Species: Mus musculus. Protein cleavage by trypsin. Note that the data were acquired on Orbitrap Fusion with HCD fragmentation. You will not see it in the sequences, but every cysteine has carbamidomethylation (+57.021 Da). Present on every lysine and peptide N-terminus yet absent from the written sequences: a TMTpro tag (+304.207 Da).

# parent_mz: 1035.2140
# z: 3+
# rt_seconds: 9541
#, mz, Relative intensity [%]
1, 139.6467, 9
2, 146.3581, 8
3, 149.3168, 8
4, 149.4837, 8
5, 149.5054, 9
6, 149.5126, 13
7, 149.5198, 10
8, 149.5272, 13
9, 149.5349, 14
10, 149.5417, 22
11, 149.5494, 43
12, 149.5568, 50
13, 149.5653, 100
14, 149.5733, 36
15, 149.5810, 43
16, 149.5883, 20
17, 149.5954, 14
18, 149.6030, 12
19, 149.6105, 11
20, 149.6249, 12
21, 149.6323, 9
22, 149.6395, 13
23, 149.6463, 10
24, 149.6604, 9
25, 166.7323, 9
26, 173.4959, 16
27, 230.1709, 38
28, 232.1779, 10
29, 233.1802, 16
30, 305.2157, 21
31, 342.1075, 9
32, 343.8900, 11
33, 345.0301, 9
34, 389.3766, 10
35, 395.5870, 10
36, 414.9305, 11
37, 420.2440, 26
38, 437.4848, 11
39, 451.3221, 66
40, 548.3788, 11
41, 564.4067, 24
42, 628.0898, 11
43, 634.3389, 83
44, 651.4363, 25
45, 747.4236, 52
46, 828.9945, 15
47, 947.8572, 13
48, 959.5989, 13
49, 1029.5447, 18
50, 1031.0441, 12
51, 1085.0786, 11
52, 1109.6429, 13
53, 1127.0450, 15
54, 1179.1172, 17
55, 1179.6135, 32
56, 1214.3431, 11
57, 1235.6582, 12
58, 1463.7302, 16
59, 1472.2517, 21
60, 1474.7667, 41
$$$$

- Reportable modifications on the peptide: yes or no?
  No, nothing to report.

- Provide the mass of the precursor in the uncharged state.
  3102.620 Da, found by subtracting 1.00728 from the m/z and multiplying the difference by 3.

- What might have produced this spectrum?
  DVDLPAENCEKDEESLSLK - 99%

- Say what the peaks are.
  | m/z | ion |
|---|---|
| 305.22 | cleaved tag |
| 420.24 | b1 |
| 451.32 | y1 |
| 564.41 | y2 |
| 634.34 | b3 |
| 651.44 | y3 |
| 747.42 | b4 |
| 828.99 | y9++ |
| 1029.54 | parent-NH3+++ |
| 1109.64 | y7 |
| 1127.05 | b14++ |
| 1179.12 | y15++ |
| 1179.61 | y15++ iso1 |
| 1235.66 | y16++ |

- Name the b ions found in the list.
  b1, b3, b4 and b14.

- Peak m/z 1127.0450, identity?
  Peak at m/z 1127.0450, assigned b14++: the first 14 residues (DVDLPAENCEKDEE), charge 2+.

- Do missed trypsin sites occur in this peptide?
  The number of missed sites is 1: after K11.

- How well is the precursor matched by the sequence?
  theoretical_mz=1035.2144; error=-0.3 ppm.